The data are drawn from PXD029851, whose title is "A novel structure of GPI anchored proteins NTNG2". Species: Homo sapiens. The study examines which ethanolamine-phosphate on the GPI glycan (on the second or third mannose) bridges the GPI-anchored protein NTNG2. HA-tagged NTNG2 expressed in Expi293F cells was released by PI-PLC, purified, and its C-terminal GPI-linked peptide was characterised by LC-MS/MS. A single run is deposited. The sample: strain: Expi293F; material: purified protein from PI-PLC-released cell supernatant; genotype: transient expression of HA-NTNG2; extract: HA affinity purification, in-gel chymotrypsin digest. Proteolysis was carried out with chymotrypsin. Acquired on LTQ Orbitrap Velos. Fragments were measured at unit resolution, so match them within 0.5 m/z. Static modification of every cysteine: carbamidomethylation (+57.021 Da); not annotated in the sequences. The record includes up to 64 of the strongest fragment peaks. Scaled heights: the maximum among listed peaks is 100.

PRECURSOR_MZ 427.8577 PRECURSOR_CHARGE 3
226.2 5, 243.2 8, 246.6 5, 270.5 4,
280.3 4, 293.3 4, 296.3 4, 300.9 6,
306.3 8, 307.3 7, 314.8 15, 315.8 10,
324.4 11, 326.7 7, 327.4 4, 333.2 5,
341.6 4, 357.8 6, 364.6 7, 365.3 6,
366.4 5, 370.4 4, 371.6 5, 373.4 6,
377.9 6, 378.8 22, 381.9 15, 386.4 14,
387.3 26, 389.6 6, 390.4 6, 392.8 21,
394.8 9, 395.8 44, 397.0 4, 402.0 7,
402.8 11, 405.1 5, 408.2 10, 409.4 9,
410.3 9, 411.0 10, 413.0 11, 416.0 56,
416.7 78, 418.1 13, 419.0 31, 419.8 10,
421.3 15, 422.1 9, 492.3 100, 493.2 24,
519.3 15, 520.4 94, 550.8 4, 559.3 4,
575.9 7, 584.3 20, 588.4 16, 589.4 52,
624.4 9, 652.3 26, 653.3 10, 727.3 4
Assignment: NQRCACPRGY
Match confidence: 99%
Not ruled out: -
Modified residues: only the fixed ones | Elemental formula: C50H80N20O16S2 | Protein match: Netrin-G2 (NTNG2, Q96CW9) | Position in protein: 472-481 | Organism: Homo sapiens | Precursor neutral mass: 1280.551 Da | Specificity: one end was not made by the enzyme
Labelled peaks:
- 492.3: y4
- 652.3: y5
- 326.7: y5^2+
- 520.4: y8^2+
- 584.3: y9^2+
- 243.2: b2
- 559.3: b4
- 395.8: b6^2+
- 550.8: b9^2+
- 422.1: p-18^3+
- 493.2: y4 13C
- 653.3: y5 13C